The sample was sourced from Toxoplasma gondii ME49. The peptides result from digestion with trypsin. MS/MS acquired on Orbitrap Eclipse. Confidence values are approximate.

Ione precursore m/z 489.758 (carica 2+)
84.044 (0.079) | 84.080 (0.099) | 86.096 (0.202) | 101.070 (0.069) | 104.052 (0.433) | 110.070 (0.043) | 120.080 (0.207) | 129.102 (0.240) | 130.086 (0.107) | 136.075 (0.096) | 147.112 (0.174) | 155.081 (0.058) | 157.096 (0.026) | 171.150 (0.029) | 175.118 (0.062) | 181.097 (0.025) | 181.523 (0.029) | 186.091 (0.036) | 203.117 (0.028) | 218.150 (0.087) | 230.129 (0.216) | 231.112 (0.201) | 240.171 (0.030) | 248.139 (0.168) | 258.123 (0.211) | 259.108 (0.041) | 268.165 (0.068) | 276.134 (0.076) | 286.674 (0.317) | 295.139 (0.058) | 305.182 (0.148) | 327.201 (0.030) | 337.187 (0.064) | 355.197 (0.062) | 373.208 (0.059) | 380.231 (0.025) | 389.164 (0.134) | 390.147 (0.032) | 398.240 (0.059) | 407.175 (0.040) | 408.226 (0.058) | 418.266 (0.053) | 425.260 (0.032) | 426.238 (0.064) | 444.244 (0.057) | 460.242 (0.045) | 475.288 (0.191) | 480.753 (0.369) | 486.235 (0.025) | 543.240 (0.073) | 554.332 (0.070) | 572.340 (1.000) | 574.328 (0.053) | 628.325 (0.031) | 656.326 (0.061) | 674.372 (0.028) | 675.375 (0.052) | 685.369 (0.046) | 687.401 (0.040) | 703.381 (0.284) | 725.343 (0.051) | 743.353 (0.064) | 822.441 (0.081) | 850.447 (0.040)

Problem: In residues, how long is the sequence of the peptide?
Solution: Length: 9 residues.

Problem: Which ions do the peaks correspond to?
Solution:
84.044 → imm. Q-17
84.080 → imm. K-17
86.096 → imm. L/I
101.070 → a1
104.052 → imm. M
120.080 → imm. F
129.102 → y1-18
130.086 → y1-17
147.112 → y1
155.081 → int. PG
218.150 → y2
248.139 → a2
258.123 → b2-18
259.108 → b2-17
268.165 → int. PGL
276.134 → b2
286.674 → y6^2+
305.182 → y3
355.197 → int. PGLS
389.164 → b3-18
390.147 → b3-17
407.175 → b3
418.266 → y4
475.288 → y5
480.753 → parent-18^2+
543.240 → b5-18
554.332 → y6-18
572.340 → y6
656.326 → b6-18
685.369 → y7-18
703.381 → y7
743.353 → b7-18
850.447 → y8

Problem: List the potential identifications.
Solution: QFMPGLSAK (almost certain)

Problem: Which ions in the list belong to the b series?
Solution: b2 and b3.